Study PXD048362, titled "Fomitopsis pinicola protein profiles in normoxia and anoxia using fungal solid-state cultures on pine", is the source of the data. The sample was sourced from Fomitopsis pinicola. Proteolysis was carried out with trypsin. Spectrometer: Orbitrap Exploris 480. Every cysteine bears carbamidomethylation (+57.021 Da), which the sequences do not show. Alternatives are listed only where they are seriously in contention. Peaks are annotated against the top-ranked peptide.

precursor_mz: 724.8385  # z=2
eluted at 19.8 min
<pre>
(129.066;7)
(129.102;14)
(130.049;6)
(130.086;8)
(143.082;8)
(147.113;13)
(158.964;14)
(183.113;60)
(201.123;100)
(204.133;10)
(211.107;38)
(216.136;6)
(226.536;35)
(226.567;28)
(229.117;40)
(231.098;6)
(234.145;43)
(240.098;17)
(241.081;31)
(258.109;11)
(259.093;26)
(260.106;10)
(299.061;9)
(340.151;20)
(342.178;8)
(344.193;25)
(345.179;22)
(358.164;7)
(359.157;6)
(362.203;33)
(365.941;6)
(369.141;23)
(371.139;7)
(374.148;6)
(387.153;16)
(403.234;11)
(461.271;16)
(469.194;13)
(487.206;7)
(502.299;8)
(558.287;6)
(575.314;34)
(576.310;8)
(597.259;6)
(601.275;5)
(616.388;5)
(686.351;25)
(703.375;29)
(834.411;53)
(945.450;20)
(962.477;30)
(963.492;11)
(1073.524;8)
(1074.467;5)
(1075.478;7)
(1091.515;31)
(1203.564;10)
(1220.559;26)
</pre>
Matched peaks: {"y1-H2O": 129.102, "y1-NH3": 130.086, "y1": 147.113, "a2": 201.123, "b2-H2O": 211.107, "y2-H2O": 216.136, "b2": 229.117, "internal EE-CO": 231.098, "y2": 234.145, "internal EQ-H2O": 240.098, "internal EE-H2O": 241.081, "internal EQ": 258.109, "internal EE": 259.093, "internal QM": 260.106, "b3-H2O": 340.151, "internal QNV": 342.178, "y3-H2O": 344.193, "y3-NH3": 345.179, "b3": 358.164, "y3": 362.203, "internal EEQ-H2O": 369.141, "internal MQN": 374.148, "internal EEQ": 387.153, "y4": 461.271, "b4-H2O": 469.194, "b4": 487.206, "y5-NH3": 558.287, "y5": 575.314, "y6-NH3": 686.351, "y6": 703.375, "y7": 834.411, "y8-NH3": 945.450, "y8": 962.477, "y9": 1091.515, "y10": 1220.559}
Proposed peptides:
1. EVEEQMQNVQSK (prob. 99%)
Mods: none | Monoisotopic mass: 1447.6613 Da | Share of listed intensity explained: 74% | Backbone bonds with an ion: 10 of 11 | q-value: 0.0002 | Observed mass: 1447.662 Da | Order taken from the database: E1-V2